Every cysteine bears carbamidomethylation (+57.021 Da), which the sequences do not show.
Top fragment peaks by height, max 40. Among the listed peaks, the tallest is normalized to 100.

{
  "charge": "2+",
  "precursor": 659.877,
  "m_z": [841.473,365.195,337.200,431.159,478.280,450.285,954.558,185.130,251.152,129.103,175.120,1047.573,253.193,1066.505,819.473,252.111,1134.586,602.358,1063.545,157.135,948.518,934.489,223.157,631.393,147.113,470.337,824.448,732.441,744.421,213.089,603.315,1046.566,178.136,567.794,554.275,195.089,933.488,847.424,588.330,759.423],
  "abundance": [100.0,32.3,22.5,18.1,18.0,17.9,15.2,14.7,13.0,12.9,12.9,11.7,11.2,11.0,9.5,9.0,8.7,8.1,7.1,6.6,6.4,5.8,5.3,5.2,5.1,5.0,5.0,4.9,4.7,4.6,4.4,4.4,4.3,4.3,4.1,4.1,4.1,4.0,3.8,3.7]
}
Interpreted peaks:
m/z 175.120: y1
m/z 588.330: y4
m/z 744.421: y6
m/z 841.473: y7
m/z 954.558: y8
m/z 365.195: b4
m/z 478.280: b5
m/z 824.448: y7-17
m/z 337.200: a4
m/z 450.285: a5
m/z 195.089: internal GH
m/z 223.157: internal HL-28
m/z 251.152: internal HL
m/z 252.111: internal GGH
m/z 554.275: internal PGVHY
Possible peptides: {"IGGHLPGVHYIR": "probable, 90%"}
Mods: none; Elemental formula: C61H95N19O14; Intensity explained: 59%; Backbone bonds with an ion: 5 of 11; Measured neutral mass: 1317.739 Da; Residues whose order the peaks leave open: I1-H4, G7-V8, H9-I11

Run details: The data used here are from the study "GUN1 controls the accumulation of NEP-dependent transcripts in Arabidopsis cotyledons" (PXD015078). The sample was taken from Arabidopsis thaliana. Sample details: strain: Col-0; genotype: wild type; material: seedlings (cotyledons); treatment: lincomycin; time: 6 days after sowing; extract: soluble protein fraction. The protease here was trypsin. Instrument = Q Exactive.